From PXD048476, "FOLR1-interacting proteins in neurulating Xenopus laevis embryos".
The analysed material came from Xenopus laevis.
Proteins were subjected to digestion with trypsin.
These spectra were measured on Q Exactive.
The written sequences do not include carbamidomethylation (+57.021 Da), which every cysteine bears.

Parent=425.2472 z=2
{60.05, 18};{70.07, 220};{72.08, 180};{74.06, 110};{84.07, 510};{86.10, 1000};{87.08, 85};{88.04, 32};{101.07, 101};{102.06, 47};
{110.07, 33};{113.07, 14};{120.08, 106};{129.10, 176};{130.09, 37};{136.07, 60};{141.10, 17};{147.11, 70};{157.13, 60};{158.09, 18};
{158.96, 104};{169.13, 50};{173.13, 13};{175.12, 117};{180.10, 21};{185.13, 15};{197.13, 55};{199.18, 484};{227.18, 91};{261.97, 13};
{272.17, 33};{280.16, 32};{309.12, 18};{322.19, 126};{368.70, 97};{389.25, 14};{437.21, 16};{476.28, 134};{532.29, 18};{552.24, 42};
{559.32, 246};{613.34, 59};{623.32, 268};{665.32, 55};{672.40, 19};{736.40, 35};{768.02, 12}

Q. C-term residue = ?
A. R, arginine.

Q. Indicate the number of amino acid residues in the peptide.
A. It has 7 residues.

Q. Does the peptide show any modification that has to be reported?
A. Yes, this peptide has oxidation on M3.

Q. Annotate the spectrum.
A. 60.05 imm(S); 74.06 imm(T); 86.10 imm(L/I); 158.09 y1-NH3+; 175.12 y1+; 199.18 a2+; 227.18 b2+; 368.70 y6++; 389.25 y3+; 476.28 y4+; 559.32 y5-CH4SO+; 623.32 y5+; 672.40 y6-CH4SO+; 736.40 y6+

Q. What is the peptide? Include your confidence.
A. LIM(ox)STIR
Confidence: secure
Other possibilities: none found

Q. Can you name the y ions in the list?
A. y1, y3, y4, y5 and y6.